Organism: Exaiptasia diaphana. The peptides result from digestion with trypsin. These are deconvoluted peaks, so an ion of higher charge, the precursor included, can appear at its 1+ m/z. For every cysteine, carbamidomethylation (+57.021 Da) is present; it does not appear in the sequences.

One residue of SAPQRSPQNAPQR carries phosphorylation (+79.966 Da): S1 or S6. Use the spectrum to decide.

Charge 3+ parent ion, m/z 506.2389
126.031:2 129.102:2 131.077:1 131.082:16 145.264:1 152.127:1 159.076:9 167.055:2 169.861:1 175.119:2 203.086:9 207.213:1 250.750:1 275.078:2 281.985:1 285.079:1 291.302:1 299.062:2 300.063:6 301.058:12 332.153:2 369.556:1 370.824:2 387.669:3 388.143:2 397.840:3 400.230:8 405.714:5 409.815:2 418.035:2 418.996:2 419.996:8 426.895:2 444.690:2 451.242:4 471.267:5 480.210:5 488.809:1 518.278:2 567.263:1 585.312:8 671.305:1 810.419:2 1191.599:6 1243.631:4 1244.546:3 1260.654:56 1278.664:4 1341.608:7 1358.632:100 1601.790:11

The modified site is S6, giving SAPQRS(ph)PQNAPQR. Looking at b2 at 159.076, y9 2+ at 567.263 and y11 at 1358.632, the match is with S6, not with S1.

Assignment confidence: secure
Ions assigned: 1358.632 is y11, 1260.654 is y11-H3PO4, 131.082 is a2, 159.076 is b2, 585.312 is y5, 400.230 is y3, 1341.608 is y11-NH3, 405.714 is y7 2+, 480.210 is y8-H2O 2+, 471.267 is y4, 1244.546 is y10-NH3, 175.119 is y1, 810.419 is y7, 518.278 is y9-H3PO4 2+, 671.305 is y11-NH3 2+, 567.263 is y9 2+